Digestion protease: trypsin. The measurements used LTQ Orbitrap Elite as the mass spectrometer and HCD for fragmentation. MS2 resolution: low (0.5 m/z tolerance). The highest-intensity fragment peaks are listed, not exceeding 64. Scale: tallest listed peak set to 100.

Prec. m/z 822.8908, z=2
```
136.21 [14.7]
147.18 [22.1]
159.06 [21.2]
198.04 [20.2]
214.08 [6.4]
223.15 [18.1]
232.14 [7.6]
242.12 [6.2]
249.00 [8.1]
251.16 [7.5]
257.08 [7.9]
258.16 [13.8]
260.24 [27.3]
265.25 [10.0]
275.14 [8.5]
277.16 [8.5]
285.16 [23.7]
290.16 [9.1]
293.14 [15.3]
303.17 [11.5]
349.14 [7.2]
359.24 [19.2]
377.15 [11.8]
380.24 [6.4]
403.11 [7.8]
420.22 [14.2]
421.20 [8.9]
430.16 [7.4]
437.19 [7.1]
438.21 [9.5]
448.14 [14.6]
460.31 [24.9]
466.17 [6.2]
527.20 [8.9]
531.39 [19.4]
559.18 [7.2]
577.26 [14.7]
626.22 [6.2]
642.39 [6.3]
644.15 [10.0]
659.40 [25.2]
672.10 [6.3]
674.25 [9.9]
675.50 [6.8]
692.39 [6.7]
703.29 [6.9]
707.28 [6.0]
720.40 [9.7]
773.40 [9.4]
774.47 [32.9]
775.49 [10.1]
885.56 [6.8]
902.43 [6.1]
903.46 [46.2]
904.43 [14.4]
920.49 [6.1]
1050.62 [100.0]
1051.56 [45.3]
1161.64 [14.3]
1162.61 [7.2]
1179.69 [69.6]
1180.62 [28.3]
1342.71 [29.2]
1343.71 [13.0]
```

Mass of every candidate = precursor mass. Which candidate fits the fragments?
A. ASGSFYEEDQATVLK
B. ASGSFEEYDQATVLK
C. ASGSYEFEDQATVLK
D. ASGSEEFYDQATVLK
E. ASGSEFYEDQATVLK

C: ASGSYEFEDQATVLK. Totals of matched b and y ions: 12 for A, 11 for B, 15 for C, 11 for D and 12 for E.

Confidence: near certain, 99%
Labelled peaks:
  136.21 immonium Y
  147.18 y1+
  159.06 b2+
  198.04 b3-H2O+
  242.12 y2-H2O+
  260.24 y2+
  275.14 a4+
  285.16 b4-H2O+
  303.17 b4+
  359.24 y3+
  438.21 a5+
  448.14 b5-H2O+
  460.31 y4+
  466.17 b5+
  531.39 y5+
  577.26 b6-H2O+
  642.39 y6-NH3+
  659.40 y6+
  672.10 y11++
  774.47 y7+
  775.49 y7+ iso1
  885.56 y8-H2O+
  903.46 y8+
  904.43 y8+ iso1
  1050.62 y9+
  1051.56 y9+ iso1
  1161.64 y10-H2O+
  1179.69 y10+
  1180.62 y10+ iso1
  1342.71 y11+
  1343.71 y11+ iso1